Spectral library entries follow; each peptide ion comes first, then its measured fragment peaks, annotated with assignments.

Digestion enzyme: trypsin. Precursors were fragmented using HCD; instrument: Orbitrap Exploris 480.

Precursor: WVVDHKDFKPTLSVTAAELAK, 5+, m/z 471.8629
ion 102.0556: 29 = Imm-E; ion 110.0717: 9 = Imm-H
ion 120.0815: 12 = Imm-F; ion 127.0868: 7
ion 129.1030: 41 = y1-H2O; ion 130.0868: 23 = y1-NH3
ion 132.0812: 10; ion 143.0817: 9
ion 145.0983: 10; ion 147.1132: 33 = y1
ion 159.0922: 26 = Imm-W; ion 159.1133: 8
ion 170.0608: 16; ion 171.1140: 8
ion 173.0927: 14; ion 175.1191: 8
ion 199.1079: 9; ion 199.1817: 50
ion 200.1398: 9 = y2-H2O; ion 201.0874: 20
ion 201.1250: 7 = y2-NH3; ion 211.1449: 8
ion 211.1810: 8; ion 215.1405: 8
ion 218.1513: 42 = y2; ion 227.1768: 15
ion 241.1337: 8; ion 243.1341: 7
ion 246.0912: 16; ion 258.1614: 51 = a2
ion 266.1609: 16 = y5 2+; ion 272.1246: 8 = AAE internal
ion 286.1554: 28 = b2; ion 314.1723: 11 = VVD internal
ion 330.6623: 16; ion 331.2350: 53 = y3
ion 359.1731: 25; ion 385.2173: 6
ion 415.2537: 7; ion 428.2615: 7
ion 442.2647: 22 = y4-H2O; ion 450.2473: 15
ion 454.2726: 7; ion 460.2795: 65 = y4
ion 463.2338: 10; ion 482.3124: 7
ion 502.2692: 10; ion 507.2587: 10
ion 512.9376: 23; ion 531.3173: 80 = y5
ion 532.3129: 17; ion 536.6259: 16
ion 537.2897: 8; ion 540.2763: 6
ion 540.9481: 7; ion 542.2944: 8
ion 542.6356: 8; ion 545.8033: 18
ion 563.2549: 8; ion 573.9738: 7
ion 579.2940: 25; ion 579.6378: 8
ion 588.3184: 8; ion 591.3097: 7
ion 593.3148: 32; ion 602.3517: 53 = y6
ion 603.3472: 20; ion 625.8378: 8
ion 634.8342: 11; ion 635.3336: 14
ion 660.3129: 13; ion 675.8707: 8
ion 684.3684: 10; ion 690.3215: 12
ion 703.3862: 11; ion 704.3963: 22
ion 706.3941: 10; ion 708.3330: 26
ion 711.8620: 9; ion 717.3375: 100
ion 718.3315: 17; ion 725.8843: 15
ion 726.3975: 13; ion 730.4547: 7
ion 733.8954: 11 = b12 2+; ion 759.8967: 11
ion 768.4069: 8 = b13-H2O 2+; ion 768.8985: 23 = b13-NH3 2+
ion 777.4088: 42 = b13 2+; ion 777.9232: 29
ion 809.9391: 8; ion 810.9208: 9
ion 818.4425: 7; ion 818.9345: 10
ion 821.4237: 7; ion 826.9434: 13 = b14 2+
ion 829.4847: 8; ion 830.4264: 11
ion 868.4634: 18 = b15-H2O 2+; ion 868.9495: 12 = b15-NH3 2+
Chance of being right: 99%

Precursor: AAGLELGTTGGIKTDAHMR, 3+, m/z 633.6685
ion 102.0555: 4 = Imm-E; ion 115.0871: 42 = a2
ion 129.1029: 8; ion 131.0814: 1 = GT-CO internal
ion 143.0822: 37 = b2; ion 143.1186: 27 = GL-CO internal
ion 155.0813: 3; ion 159.0761: 2 = GT internal
ion 171.1136: 18 = GL internal; ion 175.1202: 9 = y1
ion 197.1298: 3; ion 200.1040: 45 = b3
ion 211.1442: 2; ion 215.1403: 8 = LE-CO internal
ion 242.1136: 2; ion 242.1499: 5 = AGL internal
ion 243.1348: 7 = LE internal; ion 268.1665: 2
ion 272.1655: 2; ion 285.1934: 29 = a4
ion 288.0667: 3; ion 300.1573: 14 = GLE internal
ion 306.1611: 4 = y2; ion 311.1348: 2
ion 313.1886: 9 = b4; ion 329.1465: 2
ion 343.1989: 1; ion 353.1827: 2
ion 355.1987: 2; ion 371.1948: 7 = AGLE internal
ion 381.1779: 2; ion 383.1914: 2
ion 397.2093: 3; ion 413.2386: 2 = GLEL internal
ion 414.2371: 7 = a5; ion 424.2205: 4 = b5-H2O
ion 429.7184: 2 = y7 2+; ion 442.2295: 9 = b5
ion 443.2257: 5; ion 456.2817: 2
ion 459.2556: 2; ion 469.2439: 5
ion 484.2732: 3; ion 487.2544: 2
ion 510.2946: 3; ion 514.2579: 22 = y4
ion 514.7715: 4 = y9 2+; ion 517.5999: 2
ion 523.6013: 3; ion 527.3229: 3 = a6
ion 543.2825: 11 = y10 2+; ion 555.3152: 3 = b6
ion 593.8060: 19 = y11 2+; ion 598.2854: 2
ion 604.3184: 2; ion 613.3154: 7
ion 616.3118: 2; ion 627.9957: 2 = precursor-NH3 3+
ion 629.2833: 7 = y5; ion 635.8248: 2
ion 644.3311: 16 = y12 2+; ion 654.8323: 2
ion 655.3301: 2; ion 663.8373: 9 = y13-H2O 2+
ion 672.8415: 100 = y13 2+; ion 691.3512: 2
ion 711.3777: 3; ion 711.8691: 2
ion 713.8759: 9; ion 720.3777: 8 = b16-NH3 2+
ion 729.3838: 83 = y14 2+; ion 730.3735: 35
ion 731.3354: 7; ion 763.4026: 2
ion 775.8903: 3; ion 776.3932: 5
ion 784.9000: 26 = y15-H2O 2+; ion 793.9057: 83 = y15 2+
ion 794.1039: 2; ion 794.7163: 2
ion 831.4245: 3; ion 850.4509: 10 = y16 2+
ion 858.4299: 26 = y7; ion 860.9478: 2
ion 869.9501: 6 = y17-H2O 2+; ion 870.4534: 7 = y17-NH3 2+
ion 878.9604: 50 = y17 2+; ion 914.4773: 4 = y18 2+
ion 914.9756: 6 = y18 2+ 13C; ion 944.5117: 3
ion 971.5126: 5 = y8; ion 980.4268: 2
ion 1028.5327: 7 = y9; ion 1073.5522: 3
ion 1085.5552: 18 = y10; ion 1186.6047: 10 = y11
ion 1243.6638: 2; ion 1287.6509: 3 = y12
ion 1344.6732: 9 = y13; ion 1457.7827: 2
Chance of being right: 99%

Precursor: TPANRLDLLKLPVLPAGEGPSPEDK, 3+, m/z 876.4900
ion 115.0870: 6; ion 129.1031: 38 = y1-H2O
ion 132.1028: 9; ion 136.0766: 26
ion 143.0827: 3; ion 143.1194: 9
ion 147.1136: 7 = y1; ion 157.1344: 4
ion 169.1347: 8 = PV-CO internal; ion 171.1135: 7 = a2
ion 175.1202: 4; ion 197.1293: 15 = PV internal
ion 203.1402: 14; ion 228.1351: 4
ion 244.1312: 4 = y2-H2O; ion 247.1095: 5
ion 261.1576: 9; ion 262.1414: 4 = y2
ion 310.2155: 12 = LPV internal; ion 376.1869: 9 = b7-NH3 2+
ion 438.3096: 4 = KLPV internal; ion 441.2497: 4 = b8 2+
ion 463.2207: 7; ion 488.2384: 8 = y4
ion 497.7944: 5 = b9 2+; ion 542.2523: 10 = y11 2+
ion 551.3972: 4; ion 561.8384: 11 = b10 2+
ion 596.2613: 4; ion 596.3737: 4
ion 598.7970: 6 = y12 2+; ion 599.7912: 4
ion 604.3777: 4; ion 609.3724: 16 = b11-H2O 2+
ion 610.3680: 6; ion 618.3813: 48 = b11 2+
ion 645.4182: 4; ion 659.9713: 3
ion 660.6517: 4; ion 666.9094: 6 = b12 2+
ion 672.3216: 5 = y6; ion 675.4374: 4
ion 688.3390: 4 = y14-NH3 2+; ion 696.8592: 21 = y14 2+
ion 697.6743: 7; ion 698.3286: 5
ion 702.4487: 9; ion 716.4500: 13 = b13 2+
ion 729.3502: 12 = y7; ion 753.4000: 5 = y15 2+
ion 758.9899: 13; ion 759.4877: 15
ion 760.0037: 5; ion 768.4088: 11 = b7
ion 769.3986: 4; ion 772.9883: 16 = b14 2+
ion 773.4803: 21; ion 779.7046: 6
ion 785.7134: 4; ion 786.0319: 3
ion 794.0447: 4; ion 803.3832: 7
ion 858.4264: 5; ion 864.4217: 3
ion 867.9272: 7; ion 870.7986: 6 = precursor-NH3 3+
ion 872.4485: 5; ion 881.4825: 11 = b8
ion 915.4146: 8 = y9; ion 916.4301: 4
ion 950.5400: 3; ion 971.5087: 3
ion 978.4769: 4; ion 980.4478: 4
ion 980.9540: 5; ion 986.4585: 8 = y10
ion 989.4591: 14; ion 994.5779: 40 = b9
ion 1011.5952: 8; ion 1033.4851: 4
ion 1036.9874: 5; ion 1046.0043: 11
ion 1066.5021: 5; ion 1083.4994: 100 = y11
ion 1113.5240: 5; ion 1122.6863: 13 = b10
ion 1123.6708: 8; ion 1127.5316: 5
ion 1128.0409: 7; ion 1169.0494: 5
ion 1178.0770: 5; ion 1196.5745: 14 = y12
ion 1207.7651: 5 = a11; ion 1214.0718: 5
ion 1235.7723: 15 = b11; ion 1236.7592: 14
ion 1249.5802: 6; ion 1295.6862: 4
ion 1392.7175: 45 = y14; ion 1506.8156: 4
Chance of being right: 99%

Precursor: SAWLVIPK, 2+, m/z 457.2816
ion 101.1083: 2 = Imm-K; ion 110.0721: 1
ion 120.0821: 2; ion 129.1030: 7 = y1-H2O
ion 130.0663: 3; ion 130.0873: 3 = y1-NH3
ion 131.0718: 1; ion 131.0822: 72 = a2
ion 132.0816: 6; ion 147.1136: 10 = y1
ion 159.0774: 26 = b2; ion 159.0931: 68 = Imm-W
ion 170.0611: 9; ion 175.1206: 2
ion 177.1037: 1; ion 183.1506: 1 = IP-CO internal
ion 185.1666: 3 = LV-CO internal; ion 187.0880: 10
ion 200.1454: 1; ion 211.1470: 2 = IP internal
ion 213.1616: 8 = LV internal; ion 226.1563: 9 = y2-H2O
ion 230.1305: 3 = AW-CO internal; ion 244.1404: 1
ion 244.1669: 100 = y2; ion 254.1493: 1
ion 255.1512: 3; ion 258.1253: 5 = AW internal
ion 272.1776: 15 = WL-CO internal; ion 283.1474: 2
ion 300.1331: 1; ion 300.1720: 20 = WL internal
ion 326.2481: 1 = LVI internal; ion 345.1574: 17 = b3
ion 354.2198: 2; ion 357.2521: 17 = y3
ion 369.7329: 35 = y6-NH3 2+; ion 369.7922: 2
ion 371.2109: 2 = AWL internal; ion 378.2472: 5 = y6 2+
ion 382.2105: 1; ion 399.2415: 28 = WLV internal
ion 418.4638: 1; ion 430.2468: 1
ion 440.2292: 1 = b4-H2O; ion 448.2500: 1
ion 452.7177: 1; ion 461.7231: 1
ion 466.3094: 1; ion 470.2826: 2 = AWLV internal
ion 484.3301: 3; ion 495.2983: 3
ion 512.3257: 6 = WLVI internal; ion 529.3138: 1 = a5
ion 539.3099: 1; ion 557.3058: 2 = b5
ion 569.4051: 39 = y5; ion 584.7590: 1
ion 607.3850: 3; ion 625.3763: 1
ion 755.3118: 1; ion 755.4860: 32 = y6
ion 826.5289: 2 = y7; ion 827.5212: 1
Chance of being right: 99%

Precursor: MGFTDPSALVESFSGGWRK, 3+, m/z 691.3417
ion 104.0537: 46 = Imm-M; ion 120.0814: 97 = Imm-F
ion 129.1031: 28 = y1-H2O; ion 159.0933: 36 = Imm-W
ion 177.1031: 14; ion 180.1625: 11
ion 189.0706: 25 = b2; ion 207.8123: 12
ion 341.2257: 12; ion 518.7661: 13
ion 519.2913: 13; ion 528.2868: 13
ion 725.3762: 37; ion 752.3962: 14 = y14-NH3 2+
ion 760.9014: 72 = y14 2+; ion 761.3996: 100 = y14 2+ 13C
ion 792.9130: 16; ion 818.4119: 25 = y15 2+
ion 838.4339: 16; ion 839.4719: 16
ion 853.4795: 16; ion 868.9426: 27 = y16 2+
ion 924.4708: 22 = y8; ion 970.9908: 26 = y18 2+
ion 995.8711: 14; ion 1053.5232: 48 = y9
ion 1152.5928: 41 = y10; ion 1265.6387: 18
Chance of being right: 99%

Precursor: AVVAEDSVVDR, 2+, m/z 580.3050
ion 101.0723: 5; ion 102.0557: 5 = Imm-E
ion 110.0721: 6; ion 129.1030: 30
ion 130.0863: 4; ion 136.9135: 3
ion 141.1034: 12; ion 143.1181: 18 = a2
ion 147.1146: 6; ion 155.0819: 4
ion 157.1345: 27; ion 157.2904: 3
ion 159.0778: 4; ion 169.0981: 29
ion 171.1137: 43 = b2; ion 173.0941: 7
ion 175.1194: 23 = y1; ion 183.1511: 4
ion 185.1287: 7; ion 199.1092: 27
ion 200.1416: 6; ion 201.0884: 8
ion 201.1255: 7; ion 215.1399: 4
ion 216.1027: 4; ion 218.1518: 7
ion 240.1369: 7; ion 252.1369: 7
ion 270.1466: 48; ion 270.1812: 8 = b3
ion 272.1724: 5; ion 282.1830: 6
ion 298.1416: 7; ion 316.1159: 8
ion 329.5670: 4; ion 339.2039: 5
ion 346.1762: 7; ion 355.2367: 14
ion 383.2260: 12; ion 387.1566: 5
ion 400.2318: 16; ion 410.2399: 7
ion 493.2790: 6; ion 511.2885: 6
ion 515.2885: 16; ion 521.7419: 4
ion 523.2693: 5; ion 530.2601: 58
ion 537.2790: 5; ion 539.7943: 6
ion 541.7966: 30; ion 550.3046: 4
ion 558.2973: 4 = y5-NH3; ion 563.2930: 10
ion 564.2863: 6; ion 568.3114: 6
ion 571.7908: 5 = precursor-NH3 2+; ion 575.3224: 9 = y5
ion 577.3135: 10; ion 635.3282: 4
ion 643.3896: 6; ion 650.2769: 63
ion 681.3967: 6; ion 690.3428: 11 = y6
ion 699.3574: 4; ion 714.4171: 6
ion 734.8691: 6; ion 752.4324: 13
ion 753.4244: 5; ion 759.4099: 7
ion 760.3276: 7; ion 761.3087: 11
ion 778.3375: 100; ion 785.4625: 9
ion 819.3813: 21 = y7; ion 890.4255: 23 = y8
ion 891.4250: 71; ion 914.5071: 8
ion 945.4214: 6; ion 962.4612: 66
ion 963.4520: 4; ion 985.5387: 8
ion 989.4940: 10 = y9; ion 1059.5344: 6
ion 1082.6001: 12
Chance of being right: 99%